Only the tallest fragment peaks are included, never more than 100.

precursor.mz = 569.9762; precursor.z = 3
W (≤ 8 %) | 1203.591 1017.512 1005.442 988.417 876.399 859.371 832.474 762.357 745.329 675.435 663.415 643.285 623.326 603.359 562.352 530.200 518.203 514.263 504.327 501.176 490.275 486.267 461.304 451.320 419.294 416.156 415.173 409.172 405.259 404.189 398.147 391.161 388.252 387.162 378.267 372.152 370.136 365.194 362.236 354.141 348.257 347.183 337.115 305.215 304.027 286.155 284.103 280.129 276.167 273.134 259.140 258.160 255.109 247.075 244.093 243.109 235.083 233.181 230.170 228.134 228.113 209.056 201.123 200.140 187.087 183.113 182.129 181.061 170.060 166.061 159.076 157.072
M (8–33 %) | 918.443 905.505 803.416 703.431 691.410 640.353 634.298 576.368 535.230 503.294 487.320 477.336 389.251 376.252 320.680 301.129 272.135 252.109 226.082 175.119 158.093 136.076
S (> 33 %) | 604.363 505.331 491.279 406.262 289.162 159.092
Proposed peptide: (tmtpro)-TVWVDYHNITR (high, 99%)
Modified residues: a TMTpro tag on the N-terminus
Monoisotopic mass: 1706.9065 Da
Error: +0.2 ppm
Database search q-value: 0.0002
Taxon: Rattus norvegicus
Assignments:
y1	175.12
y2	276.17
y3	389.25
y4	503.29
y5	640.35
y5 2+	320.68
y6	803.42
y7	918.44
y8	1017.51
y9	1203.59
b1	406.26
b2	505.33
b3	691.41
b5	905.51
y1-NH3	158.09
y2-NH3	259.14
y4-NH3	486.27
y5-NH3	623.33
b2-H2O	487.32
a1	378.27
a2	477.34
a3	663.42
internal HNI	365.19
internal YHN	415.17
internal DYH	416.16
internal DYHN	530.20
imm(Y)	136.08
imm(W)	159.09
intact tag	305.22
Probably mixed in: (tmtpro)-ADIVENQVMDNR/3 at m/z 569.96, with y2 289.16, y3 404.19, b2 491.28, y4 535.23, b3 604.36, y5 634.30, b4 703.43, y6 762.36, b5 832.47, y7 876.40, y8 1005.44

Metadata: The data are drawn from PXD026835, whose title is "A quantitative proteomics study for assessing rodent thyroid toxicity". The sample derives from Rattus norvegicus. Male Wistar rats were fed the direct thyroid toxicant propylthiouracil or the indirect toxicant phenytoin at two doses for 2 or 4 weeks, or 4 weeks plus 2 weeks recovery, with vehicle-diet controls, to study thyroid toxicity by multi-omics. Liver and thyroid proteomes were measured in TMTpro 16-plex mixes, each combining treatment groups, controls and a pooled reference. The runs here are the two fractions of one liver TMT mix. Sample details: strain: Wistar (RjHan:WI), male; material: liver; fraction: 1. Protease used: trypsin. For these measurements the instrument was Q Exactive HF and fragmentation was done by HCD.